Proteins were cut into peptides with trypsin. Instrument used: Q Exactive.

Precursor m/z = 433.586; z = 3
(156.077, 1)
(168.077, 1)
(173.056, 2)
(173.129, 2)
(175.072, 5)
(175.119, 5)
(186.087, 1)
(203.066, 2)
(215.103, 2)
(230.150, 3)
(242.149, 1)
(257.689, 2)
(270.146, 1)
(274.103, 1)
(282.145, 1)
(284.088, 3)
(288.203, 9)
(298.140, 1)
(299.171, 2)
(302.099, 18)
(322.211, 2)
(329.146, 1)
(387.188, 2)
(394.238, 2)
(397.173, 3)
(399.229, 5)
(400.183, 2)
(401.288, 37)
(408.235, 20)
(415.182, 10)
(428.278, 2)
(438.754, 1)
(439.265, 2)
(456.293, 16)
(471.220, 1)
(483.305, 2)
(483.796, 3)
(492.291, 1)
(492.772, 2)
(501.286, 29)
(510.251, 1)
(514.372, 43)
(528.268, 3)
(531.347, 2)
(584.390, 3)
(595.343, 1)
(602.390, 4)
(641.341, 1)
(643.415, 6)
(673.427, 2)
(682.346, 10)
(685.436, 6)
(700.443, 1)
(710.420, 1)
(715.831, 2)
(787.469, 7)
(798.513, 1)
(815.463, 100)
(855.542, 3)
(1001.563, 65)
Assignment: DSIQGITKPAIR (0.90)
Molecular formula: C56H99N17O18; Order not fixed by the main ion series: D1-S2, I3-Q4, P9-A10
Fragment annotation: 175.072 a(2), 175.119 y(1), 203.066 b(2), 288.203 y(2), 298.140 b(3)-H2O, 428.278 y(8)^2, 439.265 y(4)-NH3, 456.293 y(4), 483.796 y(9)-NH3^2, 584.390 y(5), 685.436 y(6), 798.513 y(7), 855.542 y(8)